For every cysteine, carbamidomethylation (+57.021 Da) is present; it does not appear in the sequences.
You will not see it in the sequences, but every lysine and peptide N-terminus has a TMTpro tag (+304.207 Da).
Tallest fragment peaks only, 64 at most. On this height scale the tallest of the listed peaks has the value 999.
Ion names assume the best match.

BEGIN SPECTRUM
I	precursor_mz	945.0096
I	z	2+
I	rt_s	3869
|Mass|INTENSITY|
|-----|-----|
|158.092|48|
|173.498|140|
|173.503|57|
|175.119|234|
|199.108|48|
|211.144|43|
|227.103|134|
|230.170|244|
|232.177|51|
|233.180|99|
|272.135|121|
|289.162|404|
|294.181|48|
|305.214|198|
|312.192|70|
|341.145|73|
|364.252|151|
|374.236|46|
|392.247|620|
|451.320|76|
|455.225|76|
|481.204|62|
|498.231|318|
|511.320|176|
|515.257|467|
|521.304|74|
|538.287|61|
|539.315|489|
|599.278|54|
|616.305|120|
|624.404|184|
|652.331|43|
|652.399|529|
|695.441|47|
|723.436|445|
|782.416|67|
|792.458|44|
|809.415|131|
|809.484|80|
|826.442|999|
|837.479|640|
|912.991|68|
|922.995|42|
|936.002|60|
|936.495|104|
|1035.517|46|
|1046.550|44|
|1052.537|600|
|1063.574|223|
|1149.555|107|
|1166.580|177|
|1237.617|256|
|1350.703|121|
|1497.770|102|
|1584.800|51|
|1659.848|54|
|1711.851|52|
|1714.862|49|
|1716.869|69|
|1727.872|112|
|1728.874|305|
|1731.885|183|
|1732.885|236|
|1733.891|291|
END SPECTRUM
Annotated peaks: 158.092 -> y1-NH3; 175.119 -> y1; 199.108 -> TP internal; 211.144 -> PL internal; 227.103 -> PE internal; 272.135 -> y2-NH3; 289.162 -> y2; 294.181 -> PLT-H2O internal; 305.214 -> cleaved tag; 312.192 -> PLT internal; 341.145 -> NPE internal; 364.252 -> a1; 392.247 -> b1; 498.231 -> y4-NH3; 511.320 -> a2; 515.257 -> y4; 521.304 -> b2-H2O; 538.287 -> PEPLT internal; 539.315 -> b2; 599.278 -> y5-NH3; 616.305 -> y5; 624.404 -> a3; 652.331 -> PLTPEN internal; 652.399 -> b3; 695.441 -> a4; 723.436 -> b4; 809.415 -> y7-NH3; 809.484 -> a5; 826.442 -> y7; 837.479 -> b5; 936.002 -> prec-H2O++; 936.495 -> prec-NH3++; 1035.517 -> y9-NH3; 1046.550 -> b7-NH3; 1052.537 -> y9; 1063.574 -> b7; 1149.555 -> y10-NH3; 1166.580 -> y10; 1237.617 -> y11; 1350.703 -> y12; 1497.770 -> y13
Match: SFLANPEPLTPENR - confident
Modified residues: only the fixed ones | Chemical formula: C78[13C]7H134N20[15N]2O26 | Intensity explained: 78% | Protein: Double zinc ribbon and ankyrin repeat-containing protein 1 (Dzank1, D4A039) | Measured neutral mass: 1888.005 Da | Order taken from the database: P6-E7, P8-L9, P11-E12

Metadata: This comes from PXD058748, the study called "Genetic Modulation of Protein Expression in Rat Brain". Source organism: Rattus norvegicus. Sample conditions: material: whole brain. Peptides were produced with trypsin as the protease. MS/MS on Orbitrap Fusion, fragmentation by HCD.